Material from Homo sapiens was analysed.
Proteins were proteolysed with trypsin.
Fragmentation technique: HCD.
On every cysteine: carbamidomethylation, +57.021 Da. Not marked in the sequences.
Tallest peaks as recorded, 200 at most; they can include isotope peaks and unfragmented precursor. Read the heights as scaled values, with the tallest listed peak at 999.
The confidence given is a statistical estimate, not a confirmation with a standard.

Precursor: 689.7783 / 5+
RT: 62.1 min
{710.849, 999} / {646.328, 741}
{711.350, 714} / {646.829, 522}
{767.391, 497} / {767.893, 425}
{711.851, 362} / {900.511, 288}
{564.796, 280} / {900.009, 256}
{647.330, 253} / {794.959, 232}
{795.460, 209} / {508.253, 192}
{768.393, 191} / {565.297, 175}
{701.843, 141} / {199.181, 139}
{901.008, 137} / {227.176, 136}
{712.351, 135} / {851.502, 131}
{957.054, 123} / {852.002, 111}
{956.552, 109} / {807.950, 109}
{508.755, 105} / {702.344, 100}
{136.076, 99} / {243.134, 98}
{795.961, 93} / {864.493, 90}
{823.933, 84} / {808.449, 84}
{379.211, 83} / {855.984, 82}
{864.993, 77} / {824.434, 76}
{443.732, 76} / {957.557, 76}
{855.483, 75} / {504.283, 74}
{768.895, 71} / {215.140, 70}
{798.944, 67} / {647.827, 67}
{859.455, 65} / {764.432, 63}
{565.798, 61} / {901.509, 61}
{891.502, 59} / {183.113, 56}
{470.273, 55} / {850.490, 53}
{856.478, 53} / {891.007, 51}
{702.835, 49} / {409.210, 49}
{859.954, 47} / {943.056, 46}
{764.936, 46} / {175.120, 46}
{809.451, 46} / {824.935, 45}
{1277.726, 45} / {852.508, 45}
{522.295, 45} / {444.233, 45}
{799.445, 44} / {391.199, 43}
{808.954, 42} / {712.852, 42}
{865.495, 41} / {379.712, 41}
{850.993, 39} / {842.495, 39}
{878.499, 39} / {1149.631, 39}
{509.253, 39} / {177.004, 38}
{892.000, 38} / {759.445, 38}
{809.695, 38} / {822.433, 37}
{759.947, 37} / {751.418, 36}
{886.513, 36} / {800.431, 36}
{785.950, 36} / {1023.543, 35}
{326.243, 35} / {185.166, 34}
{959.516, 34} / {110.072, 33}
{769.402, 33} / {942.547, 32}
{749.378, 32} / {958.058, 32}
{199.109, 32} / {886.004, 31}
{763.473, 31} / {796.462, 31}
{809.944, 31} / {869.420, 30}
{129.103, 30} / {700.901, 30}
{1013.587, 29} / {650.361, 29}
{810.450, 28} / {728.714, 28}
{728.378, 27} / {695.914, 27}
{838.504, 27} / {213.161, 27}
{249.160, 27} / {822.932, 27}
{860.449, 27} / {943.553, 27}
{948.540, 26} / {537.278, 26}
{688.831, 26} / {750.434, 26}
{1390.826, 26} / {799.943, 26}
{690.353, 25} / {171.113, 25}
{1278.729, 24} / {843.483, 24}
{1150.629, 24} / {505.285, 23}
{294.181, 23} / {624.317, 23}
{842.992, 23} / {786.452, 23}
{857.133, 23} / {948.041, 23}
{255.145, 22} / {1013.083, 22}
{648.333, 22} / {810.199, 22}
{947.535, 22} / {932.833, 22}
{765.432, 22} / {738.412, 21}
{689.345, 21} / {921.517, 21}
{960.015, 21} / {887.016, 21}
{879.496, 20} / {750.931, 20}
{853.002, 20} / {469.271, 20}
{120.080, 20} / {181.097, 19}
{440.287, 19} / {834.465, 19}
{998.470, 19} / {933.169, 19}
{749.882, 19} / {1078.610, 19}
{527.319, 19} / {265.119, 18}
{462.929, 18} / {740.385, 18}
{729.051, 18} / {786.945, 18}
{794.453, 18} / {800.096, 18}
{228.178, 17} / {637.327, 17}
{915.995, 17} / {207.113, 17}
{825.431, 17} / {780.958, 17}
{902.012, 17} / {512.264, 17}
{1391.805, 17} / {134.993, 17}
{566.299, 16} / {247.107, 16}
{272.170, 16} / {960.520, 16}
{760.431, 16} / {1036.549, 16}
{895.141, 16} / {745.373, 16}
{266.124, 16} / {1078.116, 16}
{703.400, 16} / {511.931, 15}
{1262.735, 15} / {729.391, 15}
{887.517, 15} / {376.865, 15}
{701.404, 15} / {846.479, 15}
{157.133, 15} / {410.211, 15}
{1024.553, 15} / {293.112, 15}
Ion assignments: y(1) 175.120, y(2) 272.170, y(4) 470.273, y(6) 2+ 379.211, y(7) 2+ 443.732, y(8) 2+ 508.253, y(9) 2+ 564.796, y(9) 3+ 376.865, y(10) 2+ 646.328, y(11) 2+ 710.849, y(12) 2+ 767.391, y(12) 3+ 511.931, y(13) 2+ 823.933, y(14) 2+ 859.455, y(15) 2+ 915.995, y(16) 2+ 959.516, y(17) 2+ 1023.543, y(18) 3+ 728.378, b(4) 409.210, b(5) 522.295, b(7) 763.473, b(8) 878.499, b(12) 1262.735, b(14) 2+ 764.432, b(15) 2+ 807.950, b(16) 2+ 864.493, b(17) 2+ 900.009, b(18) 2+ 956.552, y(2)-NH3 255.145, y(6)-NH3 740.385, y(8)-NH3 998.470, y(10)-H2O 2+ 637.327, y(11)-H2O 2+ 701.843, b(4)-H2O 391.199, b(5)-H2O 504.283, b(15)-H2O 2+ 798.944, b(16)-H2O 2+ 855.483, b(17)-H2O 2+ 891.007, a(2) 183.113, int. GI 171.113, int. PT-H2O 181.097, int. PT 199.109, int. II-CO 199.181, int. TL 215.140, int. II 227.176, int. IE 243.134, int. EY-CO 265.119, int. HQ 266.124, int. EY 293.112, int. PTLK 440.287, immonium H 110.072, immonium Y 136.076, int. II isotope 228.178, y(6) 2+ isotope 379.712, b(4) isotope 410.211, y(7) 2+ isotope 444.233, b(5)-H2O isotope 505.285, y(8) 2+ isotope 508.755, y(8) 2+ 2nd isotope 509.253, y(12) 3+ isotope 512.264, y(9) 2+ isotope 565.297, y(9) 2+ 2nd isotope 565.798, y(9) 2+ 3rd isotope 566.299, y(10) 2+ isotope 646.829, y(10) 2+ 2nd isotope 647.330, y(10) 2+ 3rd isotope 647.827, y(11)-H2O 2+ isotope 702.344, y(11) 2+ isotope 711.350, y(11) 2+ 2nd isotope 711.851, y(11) 2+ 3rd isotope 712.351, y(18) 3+ isotope 728.714, y(18) 3+ 2nd isotope 729.051, y(18) 3+ 3rd isotope 729.391, b(14) 2+ isotope 764.936, b(14) 2+ 2nd isotope 765.432, y(12) 2+ isotope 767.893, y(12) 2+ 2nd isotope 768.393, y(12) 2+ 3rd isotope 768.895, b(15)-H2O 2+ isotope 799.445, b(15)-H2O 2+ 2nd isotope 799.943, b(15) 2+ isotope 808.449, b(15) 2+ 2nd isotope 808.954, b(15) 2+ 3rd isotope 809.451, y(13) 2+ isotope 824.434, y(13) 2+ 2nd isotope 824.935, y(13) 2+ 3rd isotope 825.431, b(16)-H2O 2+ isotope 855.984, b(16)-H2O 2+ 2nd isotope 856.478, y(14) 2+ isotope 859.954, y(14) 2+ 2nd isotope 860.449, b(16) 2+ isotope 864.993, b(16) 2+ 2nd isotope 865.495, b(8) isotope 879.496, b(17)-H2O 2+ isotope 891.502, b(17)-H2O 2+ 2nd isotope 892.000, b(17) 2+ isotope 900.511, b(17) 2+ 2nd isotope 901.008, b(17) 2+ 3rd isotope 901.509, b(18) 2+ isotope 957.054, b(18) 2+ 2nd isotope 957.557, b(18) 2+ 3rd isotope 958.058, y(16) 2+ isotope 960.015, y(16) 2+ 2nd isotope 960.520
Putative peptide: (pyro)-QVPTLKIDGITIHQSLAIIEYLEEMRPTPR - 0.99
Theoretical neutral mass: 3443.8487 Da | Bond coverage: 20 of 29 | Source protein: Maleylacetoacetate isomerase (GSTZ1, O43708) | Position in protein: 58-87 | Measured neutral mass: 3443.855 Da